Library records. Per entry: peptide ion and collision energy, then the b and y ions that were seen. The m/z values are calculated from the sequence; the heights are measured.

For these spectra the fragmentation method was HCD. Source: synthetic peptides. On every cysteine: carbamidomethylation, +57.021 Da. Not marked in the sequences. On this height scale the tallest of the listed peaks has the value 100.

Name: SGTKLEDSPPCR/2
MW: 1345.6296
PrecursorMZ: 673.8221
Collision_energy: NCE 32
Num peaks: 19
145.0608 1 b2
175.1190 7 y1
246.1084 6 b3
335.1496 2 y2
374.2034 8 b4
432.2024 7 y3
487.2875 28 b5
529.2551 45 y4
551.2715 25 y9++
601.7953 10 y10++
616.2872 100 y5
630.3061 5 y11++
731.3141 44 y6
818.3890 9 b8
860.3567 83 y7
915.4418 2 b9
973.4407 86 y8
1101.5358 7 y9
1172.5253 1 b11

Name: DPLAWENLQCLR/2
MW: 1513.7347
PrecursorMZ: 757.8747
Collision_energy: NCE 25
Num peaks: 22
175.1190 10 y1
213.0870 13 b2
288.2030 3 y2
326.1711 52 b3
397.2082 70 b4
448.2337 15 y3
559.7742 2 y8++
576.2922 24 y4
583.2875 21 b5
595.2928 3 y9++
651.8348 4 y10++
689.3763 10 y5
700.3612 10 y11++
712.3301 15 b6
803.4193 33 y6
826.3730 4 b7
932.4619 55 y7
939.4570 13 b8
1067.5156 3 b9
1118.5411 100 y8
1189.5782 46 y9
1302.6624 8 y10

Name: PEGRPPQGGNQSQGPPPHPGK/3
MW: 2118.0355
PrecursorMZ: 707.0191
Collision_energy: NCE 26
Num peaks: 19
227.1026 11 b2
301.1870 78 y3
365.2057 17 y7++
440.2252 20 b4
501.2618 8 y10++
559.7705 40 b11++
603.2865 28 b12++
632.3515 15 y6
667.3158 52 b13++
695.8265 32 b14++
729.4042 42 y7
786.4257 65 y8
840.4161 16 y17++
909.9351 100 b18++
914.4843 12 y9
946.9774 30 y19++
990.4752 9 b10
1001.5163 19 y10
1011.4987 19 y20++

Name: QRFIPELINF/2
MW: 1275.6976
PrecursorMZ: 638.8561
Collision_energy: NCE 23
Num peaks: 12
166.0863 55 y1
280.1292 100 y2
386.2110 3 b6++
393.2133 16 y3
442.7531 42 b7++
499.2951 42 b8++
506.2973 3 y4
545.3195 63 b4
556.3166 31 b9++
732.3926 37 y6
771.4148 20 b6
884.4988 78 b7

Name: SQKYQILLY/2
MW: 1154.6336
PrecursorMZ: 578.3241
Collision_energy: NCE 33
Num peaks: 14
182.0812 58 y1
216.0979 17 b2
295.1652 56 y2
318.1610 10 b5++
344.1928 7 b3
374.7030 18 b6++
408.2493 3 y3
431.2451 5 b7++
507.2562 12 b4
635.3148 48 b5
748.3988 100 b6
861.4828 61 b7
940.5502 5 y7
974.5670 6 b8

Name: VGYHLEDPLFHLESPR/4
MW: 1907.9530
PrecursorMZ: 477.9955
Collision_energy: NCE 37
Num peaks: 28
157.0972 4 b2
175.1190 9 y1
272.1717 11 y2
359.2037 32 y3
365.8697 1 y9+++
369.6983 50 y6++
407.6901 1 b7++
443.2325 26 y7++
456.2165 1 b8++
457.2194 4 b4
488.2463 57 y4
499.7745 8 y8++
530.6072 11 y13+++
548.3009 54 y9++
570.3035 2 b5
601.3304 100 y5
603.9688 2 y15+++
605.8144 6 y10++
670.3357 5 y11++
726.8777 7 y12++
738.3893 72 y6
795.4072 2 y13++
814.3730 5 b7
885.4577 46 y7
998.5418 9 y8
1095.5946 13 y9
1210.6215 4 y10
1339.6641 2 y11

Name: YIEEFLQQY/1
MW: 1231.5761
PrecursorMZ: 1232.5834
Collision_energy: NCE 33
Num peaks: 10
182.0812 35 y1
277.1547 100 b2
310.1397 27 y2
406.1973 33 b3
438.1983 10 y3
535.2399 100 b4
551.2824 1 y4
682.3083 45 b5
795.3923 12 b6
923.4509 3 b7

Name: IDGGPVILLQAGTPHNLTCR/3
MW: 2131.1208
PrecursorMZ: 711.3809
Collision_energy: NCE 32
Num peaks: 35
175.1190 9 y1
229.1183 29 b2
286.1397 10 b3
335.1496 7 y2
343.1612 6 b4
400.6952 13 y6++
436.1973 16 y3
440.2140 5 b5
449.2216 29 y7++
499.7455 5 y8++
528.2562 4 y9++
539.2824 22 b6
549.2814 10 y4
563.7747 13 y10++
627.8040 17 y11++
652.3665 16 b7
663.3243 18 y5
684.3461 40 y12++
740.8881 42 y13++
765.4505 6 b8
797.4301 33 y14++
800.3832 9 y6
846.9644 5 y15++
895.4907 8 y16++
897.4360 100 y7
924.0015 3 y17++
952.5122 8 y18++
998.4836 10 y8
1010.0256 12 y19++
1055.5051 55 y9
1126.5422 55 y10
1254.6008 36 y11
1367.6848 27 y12
1480.7689 18 y13
1593.8530 7 y14

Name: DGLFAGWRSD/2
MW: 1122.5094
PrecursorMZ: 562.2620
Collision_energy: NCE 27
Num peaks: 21
134.0448 1 y1
173.0557 9 b2
221.0768 6 y2
286.1397 99 b3
310.6430 1 y5++
377.1779 13 y3
419.6957 19 y7++
433.2082 17 b4
452.2272 1 b8++
495.7432 1 b9++
504.2453 9 b5
504.7485 1 y9++
561.2667 2 b6
563.2573 14 y4
620.2787 98 y5
691.3158 100 y6
747.3461 1 b7
838.3842 77 y7
903.4471 3 b8
951.4683 1 y8
990.4792 1 b9

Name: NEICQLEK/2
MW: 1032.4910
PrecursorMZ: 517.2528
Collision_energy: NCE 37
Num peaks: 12
147.1128 35 y1
244.0928 65 b2
259.1526 2 y4++
276.1554 25 y2
339.1680 9 y5++
357.1768 16 b3
389.2395 44 y3
395.7100 1 y6++
517.2980 22 y4
677.3287 100 y5
790.4128 55 y6
919.4553 5 y7

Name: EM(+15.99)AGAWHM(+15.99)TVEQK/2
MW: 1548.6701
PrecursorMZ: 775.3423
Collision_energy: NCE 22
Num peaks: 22
147.1128 27 y1
275.1714 99 y2
277.0853 29 b2
348.1224 9 b3
404.2140 61 y3
405.1439 9 b4
476.1810 17 b5
503.2824 9 y4
601.7848 11 y10++
604.3301 26 y5
637.3033 83 y11++
662.2603 15 b6
710.8210 57 y12++
751.3655 46 y6
799.3192 31 b7
888.4244 100 y7
1074.5037 66 y8
1146.4707 44 b10
1202.5623 39 y10
1273.5994 36 y11
1275.5133 100 b11
1403.5719 34 b12

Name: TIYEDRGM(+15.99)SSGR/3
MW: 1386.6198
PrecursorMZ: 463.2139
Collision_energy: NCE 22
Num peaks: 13
175.1190 1 y1
215.1390 10 b2
319.1725 1 y3
378.2024 1 b3
383.6849 1 y7++
406.2045 1 y4
441.1983 3 y8++
505.7196 6 y9++
507.2449 1 b4
578.7506 1 b10++
587.2513 100 y10++
610.2614 1 y6
643.7933 2 y11++